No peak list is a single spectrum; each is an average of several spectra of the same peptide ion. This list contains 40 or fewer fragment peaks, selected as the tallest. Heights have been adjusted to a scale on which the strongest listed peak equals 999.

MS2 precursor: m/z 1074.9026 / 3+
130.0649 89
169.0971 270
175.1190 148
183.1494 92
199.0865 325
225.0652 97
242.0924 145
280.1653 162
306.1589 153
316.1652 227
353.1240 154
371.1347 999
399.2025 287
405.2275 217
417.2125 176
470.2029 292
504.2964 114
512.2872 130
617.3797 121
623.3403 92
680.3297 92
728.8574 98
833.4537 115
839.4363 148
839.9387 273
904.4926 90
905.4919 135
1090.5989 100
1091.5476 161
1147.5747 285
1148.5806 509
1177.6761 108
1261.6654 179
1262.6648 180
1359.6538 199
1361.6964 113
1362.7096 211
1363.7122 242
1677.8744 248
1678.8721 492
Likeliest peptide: IPAIVDHSPADGGEPLSLFESGAILLYLAEK, probability 0.60
Peak assignments: {"623.3403": "y(5)", "1177.6761": "y(11)", "833.4537": "b(8)", "1359.6538": "b(14)", "680.3297": "b(14)²⁺", "728.8574": "b(15)²⁺", "183.1494": "a(2)"}

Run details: The sample originates from Escherichia coli. The peptide ions were fragmented by HCD.